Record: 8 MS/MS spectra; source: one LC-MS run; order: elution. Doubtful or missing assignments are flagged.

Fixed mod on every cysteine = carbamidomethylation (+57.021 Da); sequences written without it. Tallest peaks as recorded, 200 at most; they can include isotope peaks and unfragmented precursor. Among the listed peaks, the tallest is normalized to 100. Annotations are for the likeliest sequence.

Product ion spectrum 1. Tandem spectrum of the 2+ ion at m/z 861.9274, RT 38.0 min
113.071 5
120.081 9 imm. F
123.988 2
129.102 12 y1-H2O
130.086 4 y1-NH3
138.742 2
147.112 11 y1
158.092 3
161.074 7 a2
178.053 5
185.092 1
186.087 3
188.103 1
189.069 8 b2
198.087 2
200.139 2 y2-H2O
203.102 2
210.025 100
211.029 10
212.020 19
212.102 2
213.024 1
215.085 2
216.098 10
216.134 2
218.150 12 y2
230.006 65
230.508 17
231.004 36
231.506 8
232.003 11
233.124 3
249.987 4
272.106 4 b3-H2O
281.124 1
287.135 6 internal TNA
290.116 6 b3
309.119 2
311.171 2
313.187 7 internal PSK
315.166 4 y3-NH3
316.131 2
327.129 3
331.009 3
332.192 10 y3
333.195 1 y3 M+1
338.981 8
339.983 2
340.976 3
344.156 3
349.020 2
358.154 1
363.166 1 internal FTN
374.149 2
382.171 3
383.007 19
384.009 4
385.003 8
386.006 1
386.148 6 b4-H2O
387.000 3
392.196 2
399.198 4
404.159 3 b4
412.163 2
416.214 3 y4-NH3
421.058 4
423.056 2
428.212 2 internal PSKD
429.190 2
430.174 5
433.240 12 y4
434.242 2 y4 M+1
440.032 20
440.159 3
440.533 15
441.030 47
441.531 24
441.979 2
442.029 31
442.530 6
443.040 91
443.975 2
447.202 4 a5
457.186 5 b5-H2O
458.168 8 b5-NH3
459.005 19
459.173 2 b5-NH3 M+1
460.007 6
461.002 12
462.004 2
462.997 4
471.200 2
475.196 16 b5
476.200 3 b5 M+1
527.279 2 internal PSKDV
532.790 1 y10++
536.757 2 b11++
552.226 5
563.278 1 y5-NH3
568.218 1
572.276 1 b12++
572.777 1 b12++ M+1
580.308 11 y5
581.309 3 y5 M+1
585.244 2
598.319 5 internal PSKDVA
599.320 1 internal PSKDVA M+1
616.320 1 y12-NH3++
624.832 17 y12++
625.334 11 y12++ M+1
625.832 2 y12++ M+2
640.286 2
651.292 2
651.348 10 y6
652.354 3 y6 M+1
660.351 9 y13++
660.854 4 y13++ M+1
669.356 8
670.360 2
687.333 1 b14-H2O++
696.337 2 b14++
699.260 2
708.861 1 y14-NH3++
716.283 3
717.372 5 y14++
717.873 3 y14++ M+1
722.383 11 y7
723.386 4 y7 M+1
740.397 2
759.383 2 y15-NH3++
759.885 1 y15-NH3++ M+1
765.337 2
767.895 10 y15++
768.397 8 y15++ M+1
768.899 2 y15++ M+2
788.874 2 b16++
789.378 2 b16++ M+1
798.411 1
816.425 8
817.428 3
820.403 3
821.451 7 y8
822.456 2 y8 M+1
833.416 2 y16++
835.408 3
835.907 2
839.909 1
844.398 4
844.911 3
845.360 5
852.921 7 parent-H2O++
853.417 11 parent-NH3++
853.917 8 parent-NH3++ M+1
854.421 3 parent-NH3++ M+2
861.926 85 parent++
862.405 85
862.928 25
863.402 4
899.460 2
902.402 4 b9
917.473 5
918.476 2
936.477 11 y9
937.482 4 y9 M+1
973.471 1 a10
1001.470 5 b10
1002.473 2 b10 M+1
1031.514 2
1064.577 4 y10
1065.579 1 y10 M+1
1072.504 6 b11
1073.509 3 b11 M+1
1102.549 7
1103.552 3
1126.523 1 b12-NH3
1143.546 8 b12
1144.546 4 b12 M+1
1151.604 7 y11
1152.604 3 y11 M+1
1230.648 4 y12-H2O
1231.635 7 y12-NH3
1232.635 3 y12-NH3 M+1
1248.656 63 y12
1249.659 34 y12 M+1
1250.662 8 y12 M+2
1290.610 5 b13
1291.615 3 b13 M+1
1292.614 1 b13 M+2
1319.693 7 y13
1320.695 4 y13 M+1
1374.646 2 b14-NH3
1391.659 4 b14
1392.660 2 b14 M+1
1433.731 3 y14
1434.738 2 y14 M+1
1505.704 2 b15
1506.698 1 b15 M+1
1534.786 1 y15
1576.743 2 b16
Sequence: GMTNAPSKDVAAFTNAK (confident)

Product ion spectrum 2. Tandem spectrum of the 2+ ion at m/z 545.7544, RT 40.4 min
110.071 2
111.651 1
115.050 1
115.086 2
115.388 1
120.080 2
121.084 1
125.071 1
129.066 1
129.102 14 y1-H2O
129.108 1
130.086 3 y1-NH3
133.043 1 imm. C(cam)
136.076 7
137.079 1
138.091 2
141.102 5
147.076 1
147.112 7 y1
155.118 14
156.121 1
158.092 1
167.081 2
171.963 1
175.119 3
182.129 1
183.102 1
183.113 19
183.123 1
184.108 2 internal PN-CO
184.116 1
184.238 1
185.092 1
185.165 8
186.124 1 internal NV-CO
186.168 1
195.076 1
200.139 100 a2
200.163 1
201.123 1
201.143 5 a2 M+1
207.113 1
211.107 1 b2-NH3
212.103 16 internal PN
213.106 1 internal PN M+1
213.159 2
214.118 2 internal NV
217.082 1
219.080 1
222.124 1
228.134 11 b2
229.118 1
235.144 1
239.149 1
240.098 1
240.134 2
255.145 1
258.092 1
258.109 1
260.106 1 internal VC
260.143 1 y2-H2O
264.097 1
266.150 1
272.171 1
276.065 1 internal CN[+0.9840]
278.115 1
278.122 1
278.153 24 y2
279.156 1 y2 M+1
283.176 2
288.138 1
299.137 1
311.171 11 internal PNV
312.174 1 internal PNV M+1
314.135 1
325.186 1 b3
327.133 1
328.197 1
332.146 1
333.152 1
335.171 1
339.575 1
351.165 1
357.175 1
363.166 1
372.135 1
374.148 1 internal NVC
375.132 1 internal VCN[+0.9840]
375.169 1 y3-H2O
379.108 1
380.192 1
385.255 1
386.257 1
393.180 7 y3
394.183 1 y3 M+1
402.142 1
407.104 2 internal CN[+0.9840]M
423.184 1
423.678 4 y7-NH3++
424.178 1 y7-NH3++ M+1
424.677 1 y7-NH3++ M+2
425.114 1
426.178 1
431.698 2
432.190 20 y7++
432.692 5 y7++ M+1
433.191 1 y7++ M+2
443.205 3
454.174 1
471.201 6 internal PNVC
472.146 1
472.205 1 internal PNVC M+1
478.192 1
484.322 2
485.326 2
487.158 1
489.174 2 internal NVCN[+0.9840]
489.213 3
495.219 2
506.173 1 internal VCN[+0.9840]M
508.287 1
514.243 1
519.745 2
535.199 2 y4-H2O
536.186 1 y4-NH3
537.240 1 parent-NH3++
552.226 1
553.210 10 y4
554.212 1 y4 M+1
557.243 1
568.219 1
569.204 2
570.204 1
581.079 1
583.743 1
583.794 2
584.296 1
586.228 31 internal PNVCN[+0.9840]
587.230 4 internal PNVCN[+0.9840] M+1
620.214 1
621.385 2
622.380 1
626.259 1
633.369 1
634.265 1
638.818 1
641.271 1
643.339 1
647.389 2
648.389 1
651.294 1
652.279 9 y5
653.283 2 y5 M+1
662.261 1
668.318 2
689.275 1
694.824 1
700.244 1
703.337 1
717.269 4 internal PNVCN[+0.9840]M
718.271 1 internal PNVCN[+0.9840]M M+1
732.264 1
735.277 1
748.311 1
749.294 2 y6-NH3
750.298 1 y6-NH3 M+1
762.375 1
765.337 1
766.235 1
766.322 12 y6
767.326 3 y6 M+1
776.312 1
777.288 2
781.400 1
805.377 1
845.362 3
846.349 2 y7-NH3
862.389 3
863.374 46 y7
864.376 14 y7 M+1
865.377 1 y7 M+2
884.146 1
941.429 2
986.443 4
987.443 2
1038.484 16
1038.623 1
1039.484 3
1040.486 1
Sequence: NLPNVCN[+0.9840]MK (confident)

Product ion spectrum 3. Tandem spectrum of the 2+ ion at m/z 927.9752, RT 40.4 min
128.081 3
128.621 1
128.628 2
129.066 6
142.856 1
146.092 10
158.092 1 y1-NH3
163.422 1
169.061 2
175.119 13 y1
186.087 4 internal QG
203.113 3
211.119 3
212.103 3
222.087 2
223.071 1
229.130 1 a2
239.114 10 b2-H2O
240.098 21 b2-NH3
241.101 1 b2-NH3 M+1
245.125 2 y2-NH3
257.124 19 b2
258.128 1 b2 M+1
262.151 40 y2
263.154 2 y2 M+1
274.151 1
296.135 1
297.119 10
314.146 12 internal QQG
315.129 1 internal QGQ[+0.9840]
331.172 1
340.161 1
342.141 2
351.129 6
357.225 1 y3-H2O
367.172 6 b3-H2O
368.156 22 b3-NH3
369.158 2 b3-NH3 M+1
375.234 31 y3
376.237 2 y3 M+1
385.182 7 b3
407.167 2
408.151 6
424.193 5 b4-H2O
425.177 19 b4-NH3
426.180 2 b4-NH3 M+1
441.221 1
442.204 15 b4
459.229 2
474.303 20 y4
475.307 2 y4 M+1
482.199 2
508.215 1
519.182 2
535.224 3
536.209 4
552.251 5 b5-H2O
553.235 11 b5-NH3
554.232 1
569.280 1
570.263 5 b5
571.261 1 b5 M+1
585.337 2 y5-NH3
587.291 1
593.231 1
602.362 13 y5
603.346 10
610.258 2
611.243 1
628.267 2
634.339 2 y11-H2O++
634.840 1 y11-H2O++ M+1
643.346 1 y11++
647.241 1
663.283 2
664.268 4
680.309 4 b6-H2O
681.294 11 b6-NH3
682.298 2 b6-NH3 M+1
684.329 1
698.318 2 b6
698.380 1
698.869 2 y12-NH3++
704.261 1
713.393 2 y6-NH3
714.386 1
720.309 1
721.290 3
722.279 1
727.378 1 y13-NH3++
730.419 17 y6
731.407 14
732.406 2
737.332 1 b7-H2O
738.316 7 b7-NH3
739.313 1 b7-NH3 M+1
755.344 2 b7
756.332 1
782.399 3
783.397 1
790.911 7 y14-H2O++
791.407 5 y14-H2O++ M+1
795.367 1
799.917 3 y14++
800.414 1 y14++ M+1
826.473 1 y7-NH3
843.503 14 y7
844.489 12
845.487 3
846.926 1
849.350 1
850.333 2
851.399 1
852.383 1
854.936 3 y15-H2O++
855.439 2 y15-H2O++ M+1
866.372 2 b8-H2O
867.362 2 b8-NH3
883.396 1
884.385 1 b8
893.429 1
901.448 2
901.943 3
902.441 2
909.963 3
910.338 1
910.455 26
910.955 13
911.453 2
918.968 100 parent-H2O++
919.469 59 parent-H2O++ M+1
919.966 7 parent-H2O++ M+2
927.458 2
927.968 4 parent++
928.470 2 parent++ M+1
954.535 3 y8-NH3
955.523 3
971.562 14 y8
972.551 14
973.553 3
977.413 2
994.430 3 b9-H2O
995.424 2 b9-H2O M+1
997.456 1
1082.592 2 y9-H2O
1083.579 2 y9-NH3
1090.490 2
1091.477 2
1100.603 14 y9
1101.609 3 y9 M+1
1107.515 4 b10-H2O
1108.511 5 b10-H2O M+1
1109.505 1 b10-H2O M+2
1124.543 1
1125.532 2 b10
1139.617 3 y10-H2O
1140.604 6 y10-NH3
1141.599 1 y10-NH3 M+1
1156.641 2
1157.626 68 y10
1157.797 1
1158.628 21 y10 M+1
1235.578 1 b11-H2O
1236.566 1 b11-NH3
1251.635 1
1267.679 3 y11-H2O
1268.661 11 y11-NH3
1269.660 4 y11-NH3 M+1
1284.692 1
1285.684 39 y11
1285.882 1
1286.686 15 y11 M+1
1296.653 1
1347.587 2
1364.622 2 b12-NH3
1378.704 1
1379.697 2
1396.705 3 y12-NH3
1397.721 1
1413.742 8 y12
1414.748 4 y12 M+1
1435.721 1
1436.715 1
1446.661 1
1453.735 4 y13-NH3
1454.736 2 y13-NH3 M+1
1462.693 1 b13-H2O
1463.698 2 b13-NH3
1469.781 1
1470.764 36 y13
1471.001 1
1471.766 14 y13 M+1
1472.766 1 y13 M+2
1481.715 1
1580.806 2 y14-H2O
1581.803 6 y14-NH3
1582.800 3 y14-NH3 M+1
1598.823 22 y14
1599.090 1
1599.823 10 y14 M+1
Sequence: QQQGQQGQ[+0.9840]QLQQVISR (leaning); or QQQGQQGQQ[+0.9840]LQQVISR (doubtful)

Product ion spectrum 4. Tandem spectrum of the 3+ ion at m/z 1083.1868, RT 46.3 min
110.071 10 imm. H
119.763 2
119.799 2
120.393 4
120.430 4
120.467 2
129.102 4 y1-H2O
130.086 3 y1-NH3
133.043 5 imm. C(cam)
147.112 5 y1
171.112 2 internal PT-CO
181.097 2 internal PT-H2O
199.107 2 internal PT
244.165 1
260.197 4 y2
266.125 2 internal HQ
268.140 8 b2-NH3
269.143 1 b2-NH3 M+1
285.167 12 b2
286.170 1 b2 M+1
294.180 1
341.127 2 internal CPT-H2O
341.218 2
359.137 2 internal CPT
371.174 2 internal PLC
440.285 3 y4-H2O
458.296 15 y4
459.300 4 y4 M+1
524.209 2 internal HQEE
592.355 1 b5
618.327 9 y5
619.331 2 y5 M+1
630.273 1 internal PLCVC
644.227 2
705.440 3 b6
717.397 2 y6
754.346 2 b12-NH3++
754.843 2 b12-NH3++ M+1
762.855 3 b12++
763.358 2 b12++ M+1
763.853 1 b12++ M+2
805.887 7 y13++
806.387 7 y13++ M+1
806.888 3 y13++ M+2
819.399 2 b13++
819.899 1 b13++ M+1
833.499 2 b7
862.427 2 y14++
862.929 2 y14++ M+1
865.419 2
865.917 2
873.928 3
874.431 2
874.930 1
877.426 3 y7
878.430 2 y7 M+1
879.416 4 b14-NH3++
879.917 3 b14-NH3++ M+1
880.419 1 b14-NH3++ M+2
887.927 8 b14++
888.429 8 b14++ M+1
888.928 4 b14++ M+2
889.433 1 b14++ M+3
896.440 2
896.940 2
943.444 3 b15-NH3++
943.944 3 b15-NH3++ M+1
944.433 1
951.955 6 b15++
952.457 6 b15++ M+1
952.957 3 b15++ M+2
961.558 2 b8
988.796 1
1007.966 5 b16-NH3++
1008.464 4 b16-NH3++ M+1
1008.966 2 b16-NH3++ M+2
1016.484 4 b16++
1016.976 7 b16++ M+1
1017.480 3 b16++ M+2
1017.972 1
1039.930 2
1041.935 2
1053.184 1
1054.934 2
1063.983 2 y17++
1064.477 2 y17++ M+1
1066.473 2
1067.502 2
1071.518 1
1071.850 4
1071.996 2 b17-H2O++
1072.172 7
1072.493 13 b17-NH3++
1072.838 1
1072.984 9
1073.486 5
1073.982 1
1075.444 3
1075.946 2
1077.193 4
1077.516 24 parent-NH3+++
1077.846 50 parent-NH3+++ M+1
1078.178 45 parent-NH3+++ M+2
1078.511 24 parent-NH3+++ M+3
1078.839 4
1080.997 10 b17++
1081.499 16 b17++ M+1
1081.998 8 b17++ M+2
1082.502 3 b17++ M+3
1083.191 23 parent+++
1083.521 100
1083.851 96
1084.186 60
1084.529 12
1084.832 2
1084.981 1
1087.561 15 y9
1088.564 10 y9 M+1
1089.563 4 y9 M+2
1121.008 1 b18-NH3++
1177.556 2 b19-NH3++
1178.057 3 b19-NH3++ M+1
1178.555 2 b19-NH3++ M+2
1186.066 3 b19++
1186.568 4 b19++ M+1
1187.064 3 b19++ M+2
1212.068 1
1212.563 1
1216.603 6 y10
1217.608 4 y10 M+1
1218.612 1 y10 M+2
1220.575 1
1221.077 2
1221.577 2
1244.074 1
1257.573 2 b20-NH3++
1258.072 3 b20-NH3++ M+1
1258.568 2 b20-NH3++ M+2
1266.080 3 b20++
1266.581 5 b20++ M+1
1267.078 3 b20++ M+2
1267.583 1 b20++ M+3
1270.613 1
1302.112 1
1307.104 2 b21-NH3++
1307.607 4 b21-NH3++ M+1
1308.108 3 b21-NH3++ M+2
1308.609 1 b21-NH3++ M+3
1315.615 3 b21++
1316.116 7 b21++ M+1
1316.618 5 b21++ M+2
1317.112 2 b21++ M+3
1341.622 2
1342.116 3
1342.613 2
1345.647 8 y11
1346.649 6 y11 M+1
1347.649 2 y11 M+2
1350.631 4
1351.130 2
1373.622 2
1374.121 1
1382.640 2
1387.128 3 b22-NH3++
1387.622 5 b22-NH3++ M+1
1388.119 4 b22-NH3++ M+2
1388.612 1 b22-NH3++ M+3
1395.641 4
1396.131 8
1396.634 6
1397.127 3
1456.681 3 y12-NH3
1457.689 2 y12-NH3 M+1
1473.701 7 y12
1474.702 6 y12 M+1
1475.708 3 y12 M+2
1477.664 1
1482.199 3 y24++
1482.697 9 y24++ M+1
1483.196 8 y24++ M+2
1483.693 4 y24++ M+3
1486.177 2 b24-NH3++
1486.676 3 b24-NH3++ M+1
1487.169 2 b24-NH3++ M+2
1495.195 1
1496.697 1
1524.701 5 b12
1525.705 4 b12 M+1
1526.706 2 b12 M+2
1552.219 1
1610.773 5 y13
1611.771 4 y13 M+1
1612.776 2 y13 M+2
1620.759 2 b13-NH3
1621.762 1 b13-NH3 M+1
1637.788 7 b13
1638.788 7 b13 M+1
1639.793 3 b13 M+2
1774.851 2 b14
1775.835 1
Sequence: QRPPLLQQCCNELHQEEPLCVCPTLK (confident)

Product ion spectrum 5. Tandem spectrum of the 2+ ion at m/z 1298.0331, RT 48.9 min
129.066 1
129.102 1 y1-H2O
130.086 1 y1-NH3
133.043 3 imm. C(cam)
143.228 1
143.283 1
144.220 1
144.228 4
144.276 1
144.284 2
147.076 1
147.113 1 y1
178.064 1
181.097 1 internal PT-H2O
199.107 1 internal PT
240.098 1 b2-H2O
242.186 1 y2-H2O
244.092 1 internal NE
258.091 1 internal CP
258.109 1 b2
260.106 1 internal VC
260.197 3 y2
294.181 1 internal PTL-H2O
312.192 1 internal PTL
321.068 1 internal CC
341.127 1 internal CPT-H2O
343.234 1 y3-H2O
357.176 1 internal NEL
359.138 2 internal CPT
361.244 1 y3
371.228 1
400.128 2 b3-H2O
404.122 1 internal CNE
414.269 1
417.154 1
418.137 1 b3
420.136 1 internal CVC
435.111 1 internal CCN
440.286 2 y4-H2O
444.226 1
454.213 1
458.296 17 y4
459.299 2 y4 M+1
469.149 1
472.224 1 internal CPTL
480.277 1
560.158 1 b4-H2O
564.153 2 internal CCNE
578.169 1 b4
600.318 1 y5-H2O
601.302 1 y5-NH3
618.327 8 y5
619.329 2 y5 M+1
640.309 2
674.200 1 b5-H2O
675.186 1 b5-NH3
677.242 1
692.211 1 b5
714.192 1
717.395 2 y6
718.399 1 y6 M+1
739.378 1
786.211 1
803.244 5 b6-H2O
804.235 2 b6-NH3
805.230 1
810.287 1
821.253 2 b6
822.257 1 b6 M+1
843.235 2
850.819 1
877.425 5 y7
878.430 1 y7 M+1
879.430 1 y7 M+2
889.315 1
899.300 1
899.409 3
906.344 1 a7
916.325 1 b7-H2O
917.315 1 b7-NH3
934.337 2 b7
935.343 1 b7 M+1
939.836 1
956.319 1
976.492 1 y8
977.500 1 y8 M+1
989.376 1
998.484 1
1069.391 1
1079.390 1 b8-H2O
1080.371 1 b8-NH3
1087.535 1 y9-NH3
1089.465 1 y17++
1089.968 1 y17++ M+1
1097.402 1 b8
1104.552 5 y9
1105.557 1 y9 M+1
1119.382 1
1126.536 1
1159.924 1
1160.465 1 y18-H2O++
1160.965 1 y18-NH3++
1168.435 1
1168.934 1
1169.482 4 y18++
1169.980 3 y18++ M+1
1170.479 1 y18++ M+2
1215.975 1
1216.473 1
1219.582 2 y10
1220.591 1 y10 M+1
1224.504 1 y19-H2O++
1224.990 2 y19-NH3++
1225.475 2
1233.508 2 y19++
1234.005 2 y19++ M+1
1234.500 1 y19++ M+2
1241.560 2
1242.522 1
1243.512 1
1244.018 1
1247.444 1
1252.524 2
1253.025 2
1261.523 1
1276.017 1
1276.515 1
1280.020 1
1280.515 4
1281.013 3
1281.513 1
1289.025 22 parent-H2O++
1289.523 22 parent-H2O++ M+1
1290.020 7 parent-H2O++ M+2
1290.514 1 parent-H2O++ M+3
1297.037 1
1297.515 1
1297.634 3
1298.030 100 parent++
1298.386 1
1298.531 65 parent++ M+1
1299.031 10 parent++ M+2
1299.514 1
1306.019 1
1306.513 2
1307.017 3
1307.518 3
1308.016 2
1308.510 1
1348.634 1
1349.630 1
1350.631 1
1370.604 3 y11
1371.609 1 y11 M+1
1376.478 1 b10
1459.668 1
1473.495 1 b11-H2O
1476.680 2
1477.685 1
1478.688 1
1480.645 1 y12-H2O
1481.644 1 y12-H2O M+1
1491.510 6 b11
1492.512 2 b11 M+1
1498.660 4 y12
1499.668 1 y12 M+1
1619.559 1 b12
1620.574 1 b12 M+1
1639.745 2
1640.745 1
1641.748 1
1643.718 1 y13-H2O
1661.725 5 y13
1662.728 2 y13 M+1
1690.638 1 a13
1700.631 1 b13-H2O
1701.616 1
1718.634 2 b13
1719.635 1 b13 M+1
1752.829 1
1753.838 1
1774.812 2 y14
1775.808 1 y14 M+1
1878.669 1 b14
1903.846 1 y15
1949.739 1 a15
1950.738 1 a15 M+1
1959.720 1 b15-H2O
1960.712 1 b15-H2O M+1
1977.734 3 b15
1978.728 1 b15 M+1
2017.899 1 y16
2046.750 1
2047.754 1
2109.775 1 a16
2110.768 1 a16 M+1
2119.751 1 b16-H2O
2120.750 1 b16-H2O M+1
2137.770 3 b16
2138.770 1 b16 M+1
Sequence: EQCCNELYQEDQVCVCPTLK with a sodium ion in place of a proton (+21.982 Da) (unlocalised) (fairly confident)

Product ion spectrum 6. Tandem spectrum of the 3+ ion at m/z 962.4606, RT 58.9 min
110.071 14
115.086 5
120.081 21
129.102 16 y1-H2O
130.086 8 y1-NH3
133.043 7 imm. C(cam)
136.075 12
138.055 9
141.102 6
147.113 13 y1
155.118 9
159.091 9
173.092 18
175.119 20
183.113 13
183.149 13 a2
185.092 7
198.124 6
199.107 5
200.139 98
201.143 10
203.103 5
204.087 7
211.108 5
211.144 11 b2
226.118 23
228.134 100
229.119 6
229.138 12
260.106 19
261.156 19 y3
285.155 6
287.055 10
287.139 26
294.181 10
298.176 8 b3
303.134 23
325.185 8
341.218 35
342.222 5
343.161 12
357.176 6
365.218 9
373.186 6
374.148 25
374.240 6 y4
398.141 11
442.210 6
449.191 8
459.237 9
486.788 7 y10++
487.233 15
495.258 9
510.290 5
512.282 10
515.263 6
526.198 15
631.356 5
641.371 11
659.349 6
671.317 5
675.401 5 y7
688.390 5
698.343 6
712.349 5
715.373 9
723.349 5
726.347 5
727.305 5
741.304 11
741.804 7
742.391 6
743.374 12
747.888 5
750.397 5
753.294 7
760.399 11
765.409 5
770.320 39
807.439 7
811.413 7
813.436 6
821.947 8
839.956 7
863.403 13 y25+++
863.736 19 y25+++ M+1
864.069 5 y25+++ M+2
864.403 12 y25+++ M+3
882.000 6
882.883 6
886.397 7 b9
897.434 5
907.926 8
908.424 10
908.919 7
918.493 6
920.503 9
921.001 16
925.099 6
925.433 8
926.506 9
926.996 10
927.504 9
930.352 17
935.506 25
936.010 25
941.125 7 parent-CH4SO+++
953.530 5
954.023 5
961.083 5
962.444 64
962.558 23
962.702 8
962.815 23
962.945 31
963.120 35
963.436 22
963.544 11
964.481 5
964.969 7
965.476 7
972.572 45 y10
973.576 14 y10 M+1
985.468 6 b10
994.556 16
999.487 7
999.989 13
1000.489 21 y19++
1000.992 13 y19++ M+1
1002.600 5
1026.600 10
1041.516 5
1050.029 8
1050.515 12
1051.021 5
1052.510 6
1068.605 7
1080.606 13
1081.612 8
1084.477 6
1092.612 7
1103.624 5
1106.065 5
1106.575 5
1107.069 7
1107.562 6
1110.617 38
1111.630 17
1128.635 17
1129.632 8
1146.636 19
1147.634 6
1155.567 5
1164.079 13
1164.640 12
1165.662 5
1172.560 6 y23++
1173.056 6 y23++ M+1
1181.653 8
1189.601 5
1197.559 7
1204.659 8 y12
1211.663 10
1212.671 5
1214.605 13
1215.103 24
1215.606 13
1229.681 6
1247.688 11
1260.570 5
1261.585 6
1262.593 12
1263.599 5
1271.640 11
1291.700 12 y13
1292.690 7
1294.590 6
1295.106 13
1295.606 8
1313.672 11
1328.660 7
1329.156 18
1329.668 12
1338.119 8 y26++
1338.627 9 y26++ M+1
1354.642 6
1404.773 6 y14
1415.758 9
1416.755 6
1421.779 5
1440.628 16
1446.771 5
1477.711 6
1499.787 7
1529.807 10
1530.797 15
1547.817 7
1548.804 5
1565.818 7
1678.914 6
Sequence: LPSPM[+15.9949]GESAVDCAQLSTMPTVSLTIGGK, carrying a sodium ion in place of a proton (+21.982 Da) at an undetermined site (doubtful); or IPSPM[+15.9949]GESAVDCAQLSTMPTVSLTIGGK with a sodium ion in place of a proton (+21.982 Da) (unlocalised) (doubtful)

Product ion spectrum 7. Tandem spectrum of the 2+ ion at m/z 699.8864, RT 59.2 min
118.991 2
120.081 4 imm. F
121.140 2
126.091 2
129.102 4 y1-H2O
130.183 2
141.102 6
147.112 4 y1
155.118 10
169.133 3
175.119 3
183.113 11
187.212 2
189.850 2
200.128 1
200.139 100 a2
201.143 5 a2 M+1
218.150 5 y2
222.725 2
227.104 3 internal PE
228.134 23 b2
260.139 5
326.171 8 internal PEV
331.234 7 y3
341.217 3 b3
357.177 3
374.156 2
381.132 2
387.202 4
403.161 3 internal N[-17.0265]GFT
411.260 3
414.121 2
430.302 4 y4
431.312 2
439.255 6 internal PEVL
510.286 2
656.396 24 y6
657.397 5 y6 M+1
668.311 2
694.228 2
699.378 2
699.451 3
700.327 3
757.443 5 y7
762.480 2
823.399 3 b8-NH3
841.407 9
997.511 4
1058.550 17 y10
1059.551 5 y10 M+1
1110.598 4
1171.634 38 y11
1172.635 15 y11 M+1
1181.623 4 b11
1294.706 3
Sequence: NILN[-17.0265]GFTPEVLAK (leaning)

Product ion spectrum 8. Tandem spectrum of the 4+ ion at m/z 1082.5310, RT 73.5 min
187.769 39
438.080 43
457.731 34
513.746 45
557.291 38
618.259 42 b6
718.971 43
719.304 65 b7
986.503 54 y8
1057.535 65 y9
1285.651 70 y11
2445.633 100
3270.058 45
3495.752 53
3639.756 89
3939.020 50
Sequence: CGDTIATPPGVAQWFYNN[+0.9840]GNEPLILVAAADIANNLNQLDR (tentative); or CGDTIATPPGVAQWFYNNGN[+0.9840]EPLILVAAADIANNLNQLDR (doubtful); or CGDTIATPPGVAQWFYN[+0.9840]NGNEPLILVAAADIANNLNQLDR (doubtful)

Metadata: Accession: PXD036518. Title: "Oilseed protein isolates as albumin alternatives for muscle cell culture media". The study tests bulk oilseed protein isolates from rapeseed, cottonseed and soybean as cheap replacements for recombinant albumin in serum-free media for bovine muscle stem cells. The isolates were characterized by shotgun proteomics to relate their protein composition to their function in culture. Protease: trypsin. Run on Orbitrap Exploris 480, fragmented with HCD.